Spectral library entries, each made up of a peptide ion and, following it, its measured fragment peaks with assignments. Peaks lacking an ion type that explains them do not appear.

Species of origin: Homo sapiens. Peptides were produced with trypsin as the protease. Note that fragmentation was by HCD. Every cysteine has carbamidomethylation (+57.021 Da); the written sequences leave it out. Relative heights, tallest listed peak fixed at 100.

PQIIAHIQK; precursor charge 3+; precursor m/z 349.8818
84.045   19 (imm Q-NH3)
84.082   36 (imm K-NH3)
86.097   100 (imm L/I)
101.072   8 (imm Q)
110.072   32 (imm H)
129.103   24 (y1-H2O)
130.087   14 (y1-NH3)
147.113   17 (y1)
198.124   4 (a2)
209.105   5 (AH internal)
214.156   7 (QI-CO internal)
226.119   17 (b2)
242.150   6 (QI internal)
251.150   4 (HI internal)
258.145   9 (y2-NH3)
275.173   5 (y2)
322.188   12 (IAH internal)
330.695   5 (b6++)
339.204   7 (b3)
388.257   6 (y3)
435.271   5 (IIAH internal)
596.352   8 (y5)
709.438   5 (y6)
Chance of being right: 99%